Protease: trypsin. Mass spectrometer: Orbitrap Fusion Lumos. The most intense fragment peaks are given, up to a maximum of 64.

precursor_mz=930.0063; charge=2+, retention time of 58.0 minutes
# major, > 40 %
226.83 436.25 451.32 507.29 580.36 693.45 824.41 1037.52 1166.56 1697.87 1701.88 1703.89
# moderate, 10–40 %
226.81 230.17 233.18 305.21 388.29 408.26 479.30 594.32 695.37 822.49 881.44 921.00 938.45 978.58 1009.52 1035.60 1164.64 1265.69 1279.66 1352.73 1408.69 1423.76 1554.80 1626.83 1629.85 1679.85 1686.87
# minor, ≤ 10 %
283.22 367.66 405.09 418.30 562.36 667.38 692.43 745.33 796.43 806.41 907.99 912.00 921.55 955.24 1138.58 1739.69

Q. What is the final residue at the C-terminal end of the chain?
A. Lysine, symbol K.

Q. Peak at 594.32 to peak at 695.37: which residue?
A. Delta = 101.05; match: threonine (T) (residue mass 101.05).

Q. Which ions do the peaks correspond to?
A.
cleaved tag: 305.21
a1: 408.26
b1: 436.25
y1: 451.32
a2: 479.30
b2: 507.29
y2-H2O: 562.36
y2: 580.36
b3: 594.32
a4: 667.38
y3: 693.45
b4: 695.37
b5-H2O: 806.41
y4: 822.49
b5: 824.41
b6: 881.44
p-H2O(2+): 921.00
y5: 921.55
b7: 938.45
y6: 978.58
a8: 1009.52
y7: 1035.60
b8: 1037.52
a9: 1138.58
y8: 1164.64
b9: 1166.56
y9: 1265.69
b10: 1279.66
y10: 1352.73
b11: 1408.69
y11: 1423.76

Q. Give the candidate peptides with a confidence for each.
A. [TMTpro]-MASTEGGVEIEK[TMTpro]
Confidence: secure
Also possible: none

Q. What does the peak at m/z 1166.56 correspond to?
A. The ion b9 gives the peak at m/z 1166.56; it corresponds to the first 9 residues (MASTEGGVE), charge 1+.

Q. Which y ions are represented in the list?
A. y1, y2, y3, y4, y5, y6, y7, y8, y9, y10 and y11.

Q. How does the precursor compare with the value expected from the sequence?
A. Calculated m/z: 930.0074; error: -1.2 ppm.